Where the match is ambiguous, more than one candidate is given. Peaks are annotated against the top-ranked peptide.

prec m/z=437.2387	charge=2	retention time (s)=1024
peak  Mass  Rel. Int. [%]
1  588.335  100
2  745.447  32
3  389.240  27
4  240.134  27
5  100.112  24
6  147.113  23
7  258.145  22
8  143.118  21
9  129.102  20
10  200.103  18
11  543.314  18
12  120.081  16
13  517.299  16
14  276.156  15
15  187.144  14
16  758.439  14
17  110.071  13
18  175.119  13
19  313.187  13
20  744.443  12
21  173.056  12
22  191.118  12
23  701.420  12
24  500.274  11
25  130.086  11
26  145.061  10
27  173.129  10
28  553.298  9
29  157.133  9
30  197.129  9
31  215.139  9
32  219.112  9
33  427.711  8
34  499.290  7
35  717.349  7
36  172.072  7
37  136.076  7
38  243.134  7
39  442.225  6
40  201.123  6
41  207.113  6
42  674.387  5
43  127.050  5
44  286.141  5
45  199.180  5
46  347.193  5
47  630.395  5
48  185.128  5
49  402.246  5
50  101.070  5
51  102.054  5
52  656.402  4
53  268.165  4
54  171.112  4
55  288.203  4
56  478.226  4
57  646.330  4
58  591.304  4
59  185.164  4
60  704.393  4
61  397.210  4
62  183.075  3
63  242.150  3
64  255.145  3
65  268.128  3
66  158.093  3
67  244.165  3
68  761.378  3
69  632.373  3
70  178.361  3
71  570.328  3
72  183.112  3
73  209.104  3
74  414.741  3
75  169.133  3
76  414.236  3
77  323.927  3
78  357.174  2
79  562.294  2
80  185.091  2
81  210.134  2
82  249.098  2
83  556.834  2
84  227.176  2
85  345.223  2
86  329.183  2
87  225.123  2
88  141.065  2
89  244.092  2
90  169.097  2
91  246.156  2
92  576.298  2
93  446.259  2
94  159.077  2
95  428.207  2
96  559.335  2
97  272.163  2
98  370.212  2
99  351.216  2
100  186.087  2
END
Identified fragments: 147.113: y1 +K | 276.156: y2 +E | 389.240: y3 +L | 517.299: y4 +Q | 588.335: y5 +A | 701.420: y6 +I | 351.216: y6 2+ | 758.439: y7 +G | 173.056: b2 +DG | 286.141: b3 +I | 357.174: b4 +A | 129.102: y1-H2O | 130.086: y1-NH3 | 499.290: y4-H2O | 500.274: y4-NH3 | 570.328: y5-H2O | 268.128: b3-H2O | 145.061: a2 | 258.145: a3 | 329.183: a4 | 242.150: internal-GIA | 313.187: internal-IAQ | 370.212: internal-GIAQ | 101.070: immonium Q | 102.054: immonium E
Peptide: DGIAQLEK, probability 99%
Mods: none | Share of listed intensity explained: 42% | Cleavages seen: 7 of 7 | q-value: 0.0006 | Protein match: Putative pterin-4-alpha-carbinolamine dehydratase (VC_A0827, Q9KLB9) | Residues: 38-45 | Species: Vibrio cholerae

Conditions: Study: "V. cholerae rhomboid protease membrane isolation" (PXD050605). The specimen is from Vibrio cholerae O1 biovar El Tor str. N16961. Sample details: strain: N16961; material: membrane fraction; fraction: gel band 10. Proteins were subjected to digestion with trypsin. Recorded on Orbitrap Fusion Lumos.